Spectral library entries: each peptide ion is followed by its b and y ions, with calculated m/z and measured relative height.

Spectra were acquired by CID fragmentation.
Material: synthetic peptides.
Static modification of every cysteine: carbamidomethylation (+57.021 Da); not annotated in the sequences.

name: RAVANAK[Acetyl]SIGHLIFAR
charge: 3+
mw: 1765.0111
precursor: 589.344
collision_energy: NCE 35
mz: [175.1190, 228.1455, 246.1561, 327.2139, 377.2219, 378.7294, 393.2245, 398.2510, 407.2401, 420.7379, 463.7822, 505.7907, 506.3085, 507.2982, 512.2939, 574.3202, 583.3311, 619.3926, 627.8695, 630.8622, 684.8910, 687.4042, 720.4095, 753.4366, 756.4515, 760.9384, 769.9437, 796.4570, 805.4623, 813.4730, 840.4686, 926.5571, 953.5527, 1010.5742, 1013.5891, 1183.6946]
int: [2.0, 4.0, 3.0, 2.0, 4.0, 24.0, 19.0, 21.0, 13.0, 10.0, 8.0, 1.0, 47.0, 19.0, 12.0, 44.0, 53.0, 43.0, 4.0, 35.0, 100.0, 21.0, 3.0, 18.0, 29.0, 13.0, 7.0, 10.0, 9.0, 66.0, 20.0, 14.0, 14.0, 22.0, 24.0, 1.0]
label: ["y1", "b2", "y2", "b3", "b7++", "y6++", "y3", "b4", "y7++", "b8++", "y8++", "b10++", "y4", "y9++", "b5", "b11++", "b6", "y5", "y11++", "b12++", "y12++", "b13++", "y13++", "b7", "y6", "b14++", "y14++", "b15++", "y15++", "y7", "b8", "y8", "b9", "b10", "y9", "y10"]

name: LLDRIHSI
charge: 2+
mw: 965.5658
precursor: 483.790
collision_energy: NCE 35
mz: [219.1339, 227.1754, 313.1927, 342.2024, 356.1928, 370.7061, 374.7269, 418.2429, 427.2481, 469.2769, 498.3035, 611.3875, 625.3780, 740.4050, 748.4464, 835.4785, 853.4890]
int: [23.0, 7.0, 2.0, 6.0, 10.0, 7.0, 50.0, 90.0, 100.0, 10.0, 5.0, 14.0, 6.0, 24.0, 42.0, 7.0, 8.0]
label: ["y2", "b2", "y5++", "b3", "y3", "y6++", "b6++", "b7++", "y7++", "y4", "b4", "b5", "y5", "y6", "b6", "b7", "y7"]

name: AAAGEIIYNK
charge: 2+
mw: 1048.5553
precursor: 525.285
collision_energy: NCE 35
mz: [214.1186, 261.1557, 271.1401, 325.6972, 390.2185, 400.1827, 418.7292, 424.2191, 454.2478, 489.7664, 513.2667, 537.3031, 626.3508, 650.3872, 779.4298, 789.4141, 836.4512, 903.4570, 907.4883, 978.5255]
int: [12.0, 54.0, 7.0, 1.0, 9.0, 34.0, 9.0, 90.0, 96.0, 56.0, 90.0, 70.0, 69.0, 67.0, 21.0, 64.0, 76.0, 20.0, 100.0, 2.0]
label: ["b3", "y2", "b4", "y5++", "y6++", "b5", "y7++", "y3", "y8++", "y9++", "b6", "y4", "b7", "y5", "y6", "b8", "y7", "b9", "y8", "y9"]

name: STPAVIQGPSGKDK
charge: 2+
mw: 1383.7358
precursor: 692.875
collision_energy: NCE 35
mz: [262.1397, 357.1768, 447.2562, 456.2453, 514.7904, 534.2882, 550.3090, 569.3293, 598.8353, 619.8224, 631.3409, 649.3591, 688.3624, 754.4094, 816.4210, 929.5051, 938.4942, 1028.5735, 1099.6106, 1123.6106, 1196.6633, 1238.6376]
int: [2.0, 3.0, 2.0, 4.0, 3.0, 3.0, 1.0, 4.0, 100.0, 2.0, 6.0, 7.0, 2.0, 1.0, 8.0, 24.0, 2.0, 6.0, 2.0, 1.0, 7.0, 4.0]
label: ["y2", "b4", "y4", "b5", "y10++", "y5", "y11++", "b6", "y12++", "b13++", "y6", "y13++", "y7", "b8", "y8", "y9", "b10", "y10", "y11", "b12", "y12", "b13"]

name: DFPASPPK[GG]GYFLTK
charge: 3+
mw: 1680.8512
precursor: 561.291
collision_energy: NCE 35
mz: [263.1026, 477.7376, 485.7715, 518.2245, 534.2979, 582.8242, 626.3402, 661.8588, 710.3852, 728.3978]
int: [7.0, 1.0, 1.0, 2.0, 2.0, 3.0, 3.0, 3.0, 100.0, 2.0]
label: ["b2", "b8++", "y7++", "b5", "y8++", "y9++", "y10++", "y11++", "y12++", "y6"]

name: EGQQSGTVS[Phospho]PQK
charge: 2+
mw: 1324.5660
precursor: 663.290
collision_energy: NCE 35
mz: [275.1714, 315.1299, 370.1729, 372.2242, 398.6837, 443.1885, 506.2290, 530.2205, 539.2225, 570.2582, 587.2420, 598.7690, 638.2909, 688.2897, 739.3386, 787.3581, 796.3600, 883.3921, 1011.4507, 1179.4678]
int: [2.0, 2.0, 2.0, 28.0, 2.0, 4.0, 9.0, 7.0, 100.0, 14.0, 22.0, 10.0, 25.0, 3.0, 13.0, 14.0, 56.0, 27.0, 4.0, 5.0]
label: ["y2", "b3", "y6++", "y3", "y7++", "b4", "y9++", "b5", "y4", "y10++", "b6", "y11++", "y5", "b7", "y6", "b8", "y7", "y8", "y9", "b11"]